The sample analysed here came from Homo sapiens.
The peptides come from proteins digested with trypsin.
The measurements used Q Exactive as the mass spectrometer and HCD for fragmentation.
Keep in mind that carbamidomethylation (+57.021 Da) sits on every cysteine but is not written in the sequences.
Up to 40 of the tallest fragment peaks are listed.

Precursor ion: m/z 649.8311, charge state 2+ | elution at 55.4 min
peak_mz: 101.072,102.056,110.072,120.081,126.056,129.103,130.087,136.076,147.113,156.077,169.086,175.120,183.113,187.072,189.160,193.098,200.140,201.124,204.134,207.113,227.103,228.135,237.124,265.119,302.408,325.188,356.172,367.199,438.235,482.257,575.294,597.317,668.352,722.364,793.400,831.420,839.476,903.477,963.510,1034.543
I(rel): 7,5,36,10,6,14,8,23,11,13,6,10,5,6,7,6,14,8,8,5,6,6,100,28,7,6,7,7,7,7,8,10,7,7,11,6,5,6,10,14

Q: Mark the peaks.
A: 147.113 y1 +K | 204.134 y2 +G | 367.199 y3 +Y | 438.235 y4 +A | 575.294 y5 +H | 722.364 y6 +F | 793.400 y7 +A | 963.510 y9 +GL | 482.257 y9^2 | 1034.543 y10 +A | 265.119 b2 +TY | 129.103 y1-H2O | 130.087 y1-NH3 | 237.124 a2 | 356.172 int. AFH | 110.072 imm. H | 120.081 imm. F | 136.076 imm. Y

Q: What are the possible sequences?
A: TYAGLAFHAYGK
How sure: confident, 99%

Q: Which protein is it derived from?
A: Solute carrier family 38 member 10 (SLC38A10, Q9HBR0), residues 68 to 79.

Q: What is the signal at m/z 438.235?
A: The ion y4 accounts for m/z 438.235: the last 4 residues (AYGK), charge 1+.

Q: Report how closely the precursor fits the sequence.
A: Theory gives m/z 649.8300; the error is then +1.6 ppm.

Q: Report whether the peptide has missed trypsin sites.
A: No site was missed.